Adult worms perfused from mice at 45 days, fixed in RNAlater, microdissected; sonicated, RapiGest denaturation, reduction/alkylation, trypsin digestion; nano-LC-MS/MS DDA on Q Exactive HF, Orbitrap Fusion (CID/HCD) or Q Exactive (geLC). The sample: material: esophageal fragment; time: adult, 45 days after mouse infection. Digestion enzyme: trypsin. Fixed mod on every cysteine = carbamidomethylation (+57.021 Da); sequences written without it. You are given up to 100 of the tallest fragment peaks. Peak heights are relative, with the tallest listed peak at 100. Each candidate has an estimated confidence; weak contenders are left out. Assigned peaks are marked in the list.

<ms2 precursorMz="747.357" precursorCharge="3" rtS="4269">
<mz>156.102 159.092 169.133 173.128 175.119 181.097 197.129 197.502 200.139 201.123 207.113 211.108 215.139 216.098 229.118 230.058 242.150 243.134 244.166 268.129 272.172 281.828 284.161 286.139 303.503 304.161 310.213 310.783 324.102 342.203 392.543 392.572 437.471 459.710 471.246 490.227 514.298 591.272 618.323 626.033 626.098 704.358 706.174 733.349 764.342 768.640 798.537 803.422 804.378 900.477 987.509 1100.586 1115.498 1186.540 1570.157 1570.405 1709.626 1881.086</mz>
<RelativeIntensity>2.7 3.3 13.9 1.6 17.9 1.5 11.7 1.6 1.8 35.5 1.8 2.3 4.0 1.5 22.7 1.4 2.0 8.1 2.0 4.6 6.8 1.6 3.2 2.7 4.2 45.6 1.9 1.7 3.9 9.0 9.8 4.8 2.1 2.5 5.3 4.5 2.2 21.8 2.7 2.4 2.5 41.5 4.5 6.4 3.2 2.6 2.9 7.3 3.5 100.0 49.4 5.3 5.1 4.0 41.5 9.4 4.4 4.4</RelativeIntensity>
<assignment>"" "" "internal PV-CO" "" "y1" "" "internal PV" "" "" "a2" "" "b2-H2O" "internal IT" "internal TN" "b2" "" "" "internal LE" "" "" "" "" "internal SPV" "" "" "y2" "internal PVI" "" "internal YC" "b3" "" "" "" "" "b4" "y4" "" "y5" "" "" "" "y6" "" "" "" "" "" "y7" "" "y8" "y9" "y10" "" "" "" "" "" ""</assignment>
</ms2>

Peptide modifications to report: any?
No, nothing to report.

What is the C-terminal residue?
Arginine, i.e. R.

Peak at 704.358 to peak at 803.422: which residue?
They sit 99.064 apart, and that matches valine (V) (residue mass 99.068).

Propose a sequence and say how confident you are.
#1 DILEYCMTNISPVITADER | 0.99

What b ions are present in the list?
b2, b3 and b4.

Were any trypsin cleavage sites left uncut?
None present.

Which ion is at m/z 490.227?
The peak at m/z 490.227 is assigned to y4, which represents the last 4 residues (ADER), charge 1+.